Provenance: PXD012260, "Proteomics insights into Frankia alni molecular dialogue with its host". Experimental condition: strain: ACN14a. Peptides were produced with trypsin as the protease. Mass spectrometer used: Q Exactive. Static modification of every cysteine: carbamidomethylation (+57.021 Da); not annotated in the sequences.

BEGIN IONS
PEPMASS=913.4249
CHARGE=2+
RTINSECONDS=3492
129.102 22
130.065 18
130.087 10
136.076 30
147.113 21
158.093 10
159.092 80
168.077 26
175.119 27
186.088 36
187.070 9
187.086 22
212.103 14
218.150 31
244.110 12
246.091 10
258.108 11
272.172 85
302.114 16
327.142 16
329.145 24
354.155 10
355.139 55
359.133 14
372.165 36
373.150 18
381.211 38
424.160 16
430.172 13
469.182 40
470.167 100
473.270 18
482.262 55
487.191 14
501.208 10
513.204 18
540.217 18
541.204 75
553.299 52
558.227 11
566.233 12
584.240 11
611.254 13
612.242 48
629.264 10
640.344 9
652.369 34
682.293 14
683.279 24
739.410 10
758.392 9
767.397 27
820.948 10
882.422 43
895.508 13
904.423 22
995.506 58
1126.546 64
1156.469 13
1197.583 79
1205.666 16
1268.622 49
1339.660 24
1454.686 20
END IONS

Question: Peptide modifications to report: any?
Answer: No.

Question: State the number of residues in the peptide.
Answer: It has 17 residues.

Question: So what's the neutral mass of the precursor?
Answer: Neutral mass: 1824.835 Da; formula: (m/z − 1.00728) × 2.

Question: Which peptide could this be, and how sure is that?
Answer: QGWDAAAMLDDVATYAK
Posterior probability: 0.99

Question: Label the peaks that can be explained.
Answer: 147.113 -> y1 +K, 218.150 -> y2 +A, 381.211 -> y3 +Y, 482.262 -> y4 +T, 553.299 -> y5 +A, 652.369 -> y6 +V, 767.397 -> y7 +D, 882.422 -> y8 +D, 995.506 -> y9 +L, 1126.546 -> y10 +M, 1197.583 -> y11 +A, 1268.622 -> y12 +A, 1339.660 -> y13 +A, 1454.686 -> y14 +D, 186.088 -> b2 +QG, 372.165 -> b3 +W, 487.191 -> b4 +D, 558.227 -> b5 +A, 629.264 -> b6 +A, 129.102 -> y1-H2O, 130.087 -> y1-NH3, 168.077 -> b2-H2O, 354.155 -> b3-H2O, 355.139 -> b3-NH3, 469.182 -> b4-H2O, 470.167 -> b4-NH3, 540.217 -> b5-H2O, 541.204 -> b5-NH3, 611.254 -> b6-H2O, 612.242 -> b6-NH3, 682.293 -> b7-H2O, 683.279 -> b7-NH3, 1156.469 -> b11-H2O, 158.093 -> a2, 904.423 -> precursor-H2O^2+, 187.070 -> DA internal, 244.110 -> GW internal, 258.108 -> DAA internal, 302.114 -> WD internal, 329.145 -> DAAA internal, 359.133 -> GWD internal, 373.150 -> WDA internal, 430.172 -> GWDA internal, 136.076 -> immonium Y, 159.092 -> immonium W

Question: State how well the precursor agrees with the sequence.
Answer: m/z calculated: 913.4249. Resulting error: 0.0 ppm.

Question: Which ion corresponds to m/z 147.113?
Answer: m/z 147.113 = y1; the last residue (K), charge 1+.

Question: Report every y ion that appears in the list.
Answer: y1, y2, y3, y4, y5, y6, y7, y8, y9, y10, y11, y12, y13 and y14.

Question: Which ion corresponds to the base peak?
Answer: The peak at m/z 470.167 belongs to b4-NH3, i.e. the first 4 residues (QGWD), charge 1+ after loss of ammonia.